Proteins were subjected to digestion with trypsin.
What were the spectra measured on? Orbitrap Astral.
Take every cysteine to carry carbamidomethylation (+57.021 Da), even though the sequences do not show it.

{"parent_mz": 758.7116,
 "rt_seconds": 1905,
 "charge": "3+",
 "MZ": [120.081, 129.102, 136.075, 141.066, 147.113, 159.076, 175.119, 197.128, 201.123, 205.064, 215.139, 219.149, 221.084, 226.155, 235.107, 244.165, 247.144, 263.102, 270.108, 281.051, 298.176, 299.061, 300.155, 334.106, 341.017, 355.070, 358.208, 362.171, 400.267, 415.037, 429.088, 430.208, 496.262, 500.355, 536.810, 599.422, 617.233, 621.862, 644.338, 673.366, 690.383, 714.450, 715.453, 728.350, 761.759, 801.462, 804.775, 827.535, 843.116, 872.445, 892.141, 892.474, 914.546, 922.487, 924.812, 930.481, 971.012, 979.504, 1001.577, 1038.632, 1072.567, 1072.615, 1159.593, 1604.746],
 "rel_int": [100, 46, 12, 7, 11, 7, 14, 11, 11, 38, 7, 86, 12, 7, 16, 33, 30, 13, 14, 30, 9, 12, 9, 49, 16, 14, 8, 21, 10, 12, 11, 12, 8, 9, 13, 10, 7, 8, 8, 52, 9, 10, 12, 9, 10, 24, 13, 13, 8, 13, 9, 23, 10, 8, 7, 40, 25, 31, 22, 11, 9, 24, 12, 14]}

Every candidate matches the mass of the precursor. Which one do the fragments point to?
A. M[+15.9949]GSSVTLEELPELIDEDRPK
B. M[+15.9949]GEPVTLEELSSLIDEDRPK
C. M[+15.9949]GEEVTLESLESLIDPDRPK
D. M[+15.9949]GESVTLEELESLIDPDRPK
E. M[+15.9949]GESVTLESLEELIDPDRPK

Option B: M[+15.9949]GEPVTLEELSSLIDEDRPK.

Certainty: confident
Interpreted peaks: 129.102 [y1-H2O+], 141.066 [b2-CH4SO+], 147.113 [y1+], 205.064 [b2+], 226.155 [y2-H2O+], 244.165 [y2+], 270.108 [b3-CH4SO+], 334.106 [b3+], 400.267 [y3+], 644.338 [y5+], 872.445 [y7+], 922.487 [y16++], 971.012 [y17++], 1072.567 [y9+], 1159.593 [y10+]
Looks chimeric with: VFDFDETIRPETTLEGLASLKPAFNPK/4 at m/z 759.65, with 247.144 [b2+], 358.208 [y3+], 362.171 [b3+], 673.366 [y6+], 801.462 [y7+], 914.546 [y8+], 1001.577 [y9+], 1072.615 [y10+]